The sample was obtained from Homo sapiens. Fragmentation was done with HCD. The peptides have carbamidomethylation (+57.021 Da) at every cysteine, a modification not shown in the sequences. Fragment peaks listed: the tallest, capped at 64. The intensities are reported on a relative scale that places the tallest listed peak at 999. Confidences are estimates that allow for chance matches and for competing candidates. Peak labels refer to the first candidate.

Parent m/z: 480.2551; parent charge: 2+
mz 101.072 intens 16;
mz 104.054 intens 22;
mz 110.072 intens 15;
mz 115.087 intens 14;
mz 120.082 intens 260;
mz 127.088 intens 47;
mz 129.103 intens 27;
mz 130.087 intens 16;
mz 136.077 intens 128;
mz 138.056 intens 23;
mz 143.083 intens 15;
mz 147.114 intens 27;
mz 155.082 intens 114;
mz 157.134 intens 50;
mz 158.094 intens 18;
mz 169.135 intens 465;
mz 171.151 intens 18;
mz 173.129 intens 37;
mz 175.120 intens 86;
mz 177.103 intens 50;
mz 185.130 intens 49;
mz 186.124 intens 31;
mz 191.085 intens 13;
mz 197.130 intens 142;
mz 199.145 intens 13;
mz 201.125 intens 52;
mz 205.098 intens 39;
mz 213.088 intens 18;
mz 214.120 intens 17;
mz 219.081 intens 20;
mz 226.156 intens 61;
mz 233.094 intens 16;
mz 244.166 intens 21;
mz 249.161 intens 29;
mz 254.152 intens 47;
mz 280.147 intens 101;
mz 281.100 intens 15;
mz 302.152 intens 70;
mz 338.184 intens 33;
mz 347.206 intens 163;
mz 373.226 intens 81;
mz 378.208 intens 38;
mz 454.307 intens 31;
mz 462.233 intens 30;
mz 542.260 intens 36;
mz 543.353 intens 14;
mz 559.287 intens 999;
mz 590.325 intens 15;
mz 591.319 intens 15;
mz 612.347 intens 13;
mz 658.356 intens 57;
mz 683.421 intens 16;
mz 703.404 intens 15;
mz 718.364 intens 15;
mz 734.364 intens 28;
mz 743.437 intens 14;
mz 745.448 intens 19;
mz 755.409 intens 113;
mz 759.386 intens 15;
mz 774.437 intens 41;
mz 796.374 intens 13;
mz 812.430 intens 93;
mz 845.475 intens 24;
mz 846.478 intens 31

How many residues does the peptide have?
Residues: 9.

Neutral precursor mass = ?
958.496 Da, from (m/z − 1.00728) × 2.

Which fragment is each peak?
y1 at 175.120; y3 at 347.206; y4 at 462.233; y5 at 559.287; y5^2 at 280.147; y6 at 658.356; y7 at 755.409; y7^2 at 378.208; y8 at 812.430; b2 at 205.098; b3 at 302.152; y1-NH3 at 158.094; y5-NH3 at 542.260; a2 at 177.103; internal GP-CO at 127.088; internal GP at 155.082; internal PV-CO at 169.135; internal PV at 197.130; internal PD at 213.088; internal GPV at 254.152; imm. F at 120.082

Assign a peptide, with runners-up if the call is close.
FGPVPDTAR
Confidence: very high

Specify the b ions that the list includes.
b2 and b3.

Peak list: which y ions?
y1, y3, y4, y5, y6, y7 and y8.

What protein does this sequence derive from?
Aconitate hydratase, mitochondrial (ACO2, Q99798), residues 640 to 648.

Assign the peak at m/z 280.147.
The signal at m/z 280.147 corresponds to y5^2, namely the last 5 residues (PDTAR), charge 2+.